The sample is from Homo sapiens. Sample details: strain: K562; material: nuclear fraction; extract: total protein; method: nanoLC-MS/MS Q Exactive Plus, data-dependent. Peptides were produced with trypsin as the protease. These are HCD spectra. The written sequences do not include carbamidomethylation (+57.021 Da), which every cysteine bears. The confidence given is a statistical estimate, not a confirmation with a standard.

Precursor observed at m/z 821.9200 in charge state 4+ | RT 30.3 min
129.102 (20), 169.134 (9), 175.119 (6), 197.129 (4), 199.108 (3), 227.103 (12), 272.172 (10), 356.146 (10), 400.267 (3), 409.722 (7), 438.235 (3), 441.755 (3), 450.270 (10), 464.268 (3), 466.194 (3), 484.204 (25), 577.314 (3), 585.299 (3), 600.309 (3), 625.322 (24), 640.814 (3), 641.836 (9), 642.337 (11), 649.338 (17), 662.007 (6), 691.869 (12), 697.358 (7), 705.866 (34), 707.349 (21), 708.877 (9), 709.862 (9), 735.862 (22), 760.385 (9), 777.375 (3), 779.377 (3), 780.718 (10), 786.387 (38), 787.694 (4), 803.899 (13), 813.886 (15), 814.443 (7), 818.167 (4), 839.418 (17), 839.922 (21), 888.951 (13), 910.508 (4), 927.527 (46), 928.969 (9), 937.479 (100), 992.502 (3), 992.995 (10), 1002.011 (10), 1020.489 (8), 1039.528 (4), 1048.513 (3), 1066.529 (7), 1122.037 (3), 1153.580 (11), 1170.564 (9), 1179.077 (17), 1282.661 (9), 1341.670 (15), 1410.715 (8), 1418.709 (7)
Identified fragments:
| m/z | ion |
|---|---|
| 409.722 | y7^2+ |
| 1020.489 | y9 |
| 1418.709 | y13 |
| 709.862 | y13^2+ |
| 760.385 | y14^2+ |
| 803.899 | y15^2+ |
| 839.418 | y16^2+ |
| 888.951 | y17^2+ |
| 937.479 | y18^2+ |
| 625.322 | y18^3+ |
| 1179.077 | y22^2+ |
| 786.387 | y22^3+ |
| 814.443 | b8 |
| 927.527 | b9 |
| 464.268 | b9^2+ |
| 577.314 | b11^2+ |
| 1282.661 | b12 |
| 641.836 | b12^2+ |
| 1410.715 | b13 |
| 705.866 | b13^2+ |
| 129.102 | y1-18 |
| 928.969 | y18-17^2+ |
| 992.502 | y19-18^2+ |
| 992.995 | y19-17^2+ |
| 1122.037 | y21-17^2+ |
| 1170.564 | y22-17^2+ |
| 910.508 | b9-17 |
| 697.358 | b13-17^2+ |
| 169.134 | int(PV-28) |
| 197.129 | int(PV) |
| 199.108 | int(TP) |
| 227.103 | int(PE) |
| 356.146 | int(PEE) |
| 484.204 | int(PEEQ) |
| 642.337 | b12^2+ isotope |
| 839.922 | y16^2+ isotope |
Best hit: KLSKAGDNIPEEQPVASTPTTVSDGENKKDK picked at isotope +1
Confidence: good, 90%
Modifications: none; Explained intensity: 71%; Bond coverage: 12 of 30; Taxon: Homo sapiens; Stretches of unproven order: K1-N8, P10-E11, P19-V22, S23-D24, G25-K31